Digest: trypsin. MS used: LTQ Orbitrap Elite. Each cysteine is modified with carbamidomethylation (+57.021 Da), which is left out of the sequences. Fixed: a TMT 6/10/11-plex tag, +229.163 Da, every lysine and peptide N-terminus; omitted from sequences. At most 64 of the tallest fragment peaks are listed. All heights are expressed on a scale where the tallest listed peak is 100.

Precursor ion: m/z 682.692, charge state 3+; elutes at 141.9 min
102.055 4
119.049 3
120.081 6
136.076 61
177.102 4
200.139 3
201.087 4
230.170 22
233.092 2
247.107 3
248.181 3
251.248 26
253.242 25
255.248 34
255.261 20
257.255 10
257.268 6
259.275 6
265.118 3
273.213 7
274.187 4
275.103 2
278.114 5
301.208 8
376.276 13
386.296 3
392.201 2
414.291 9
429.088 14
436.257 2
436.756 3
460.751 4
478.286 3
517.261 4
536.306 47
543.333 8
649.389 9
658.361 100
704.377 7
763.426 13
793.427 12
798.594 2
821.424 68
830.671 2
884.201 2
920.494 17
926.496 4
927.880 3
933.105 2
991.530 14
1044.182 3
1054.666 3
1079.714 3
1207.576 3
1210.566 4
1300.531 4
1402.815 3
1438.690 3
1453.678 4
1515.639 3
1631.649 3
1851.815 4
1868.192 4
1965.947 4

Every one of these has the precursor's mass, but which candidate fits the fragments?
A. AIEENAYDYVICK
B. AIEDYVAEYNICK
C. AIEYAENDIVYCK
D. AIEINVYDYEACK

It's B: AIEDYVAEYNICK.

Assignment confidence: 99%
Annotated peaks: y(1) (376.276), y(2) (536.306), y(3) (649.389), y(4) (763.426), y(5) (926.496), b(1) (301.208), b(2) (414.291), b(3) (543.333), b(4) (658.361), b(5) (821.424), b(6) (920.494), b(7) (991.530), a(1) (273.213), a(2) (386.296), a(5) (793.427), int. AE (201.087), int. YN (278.114), imm. E (102.055), imm. Y (136.076), cleaved tag (230.170)